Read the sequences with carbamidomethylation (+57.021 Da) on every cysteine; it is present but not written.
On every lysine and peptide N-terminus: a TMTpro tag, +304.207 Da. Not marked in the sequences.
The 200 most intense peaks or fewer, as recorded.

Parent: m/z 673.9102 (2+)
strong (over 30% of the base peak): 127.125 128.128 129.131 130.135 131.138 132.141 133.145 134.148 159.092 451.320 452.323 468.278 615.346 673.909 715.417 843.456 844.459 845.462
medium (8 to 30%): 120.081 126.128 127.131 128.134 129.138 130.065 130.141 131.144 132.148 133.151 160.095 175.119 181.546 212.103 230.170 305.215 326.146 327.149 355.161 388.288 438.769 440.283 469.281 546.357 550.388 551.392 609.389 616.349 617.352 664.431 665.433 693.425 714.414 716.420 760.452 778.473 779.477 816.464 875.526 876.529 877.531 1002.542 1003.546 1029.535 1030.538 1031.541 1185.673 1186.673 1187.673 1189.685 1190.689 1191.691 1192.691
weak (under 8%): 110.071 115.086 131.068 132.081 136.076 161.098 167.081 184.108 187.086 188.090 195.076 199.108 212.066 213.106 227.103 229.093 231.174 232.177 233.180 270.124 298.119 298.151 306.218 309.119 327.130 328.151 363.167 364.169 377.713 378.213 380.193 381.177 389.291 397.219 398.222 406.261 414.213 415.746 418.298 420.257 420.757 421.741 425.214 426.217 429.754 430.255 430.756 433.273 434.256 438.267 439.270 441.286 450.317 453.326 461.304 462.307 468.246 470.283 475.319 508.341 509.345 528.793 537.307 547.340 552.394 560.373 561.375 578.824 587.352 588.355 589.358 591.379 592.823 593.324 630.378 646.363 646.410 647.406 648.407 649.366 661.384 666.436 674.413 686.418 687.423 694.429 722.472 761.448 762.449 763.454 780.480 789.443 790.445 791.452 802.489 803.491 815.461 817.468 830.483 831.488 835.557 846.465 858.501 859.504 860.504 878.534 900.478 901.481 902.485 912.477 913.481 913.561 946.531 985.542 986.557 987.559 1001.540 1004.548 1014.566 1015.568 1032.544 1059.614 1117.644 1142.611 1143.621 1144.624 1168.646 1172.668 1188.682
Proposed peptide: ELVNWLIR (fairly confident, 90%)
PTMs: only the fixed ones
Precursor mass error: +1.2 ppm
Share of listed intensity explained: 34%
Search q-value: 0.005
Organism: Mus musculus
Observed mass: 1345.806 Da
Residues the ladder does not order: none
Identified fragments: 159.09: imm(W); 130.14: tag reporter; 128.13: tag reporter; 133.15: tag reporter; 131.14: tag reporter; 673.91: precursor++; 132.14: tag reporter; 127.13: tag reporter; 134.15: tag reporter; 129.13: tag reporter; 129.14: tag reporter; 130.14: tag reporter; 128.13: tag reporter; 133.15: tag reporter; 126.13: tag reporter; 131.14: tag reporter; 305.22: intact tag; 132.15: tag reporter; 160.10: imm(W) isotope; 127.13: tag reporter; 760.45: b4; 175.12: y1; 761.45: b4 isotope; 913.56: y7; 762.45: b4 2nd isotope; 306.22: intact tag isotope; 434.26: b1; 646.41: b3; 674.41: precursor++ isotope; 946.53: b5; 547.34: b2; 1059.61: b6; 406.26: a1; 161.10: imm(W) 2nd isotope; 763.45: b4 3rd isotope

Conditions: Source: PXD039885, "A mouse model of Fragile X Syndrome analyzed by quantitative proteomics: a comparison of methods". The biological material was derived from Mus musculus. Sample conditions: material: cerebellum; tmt mix: wild type and Fmr1 knockout. Peptides were produced with trypsin as the protease. Instrument used: Orbitrap Eclipse. Fragmentation used: HCD.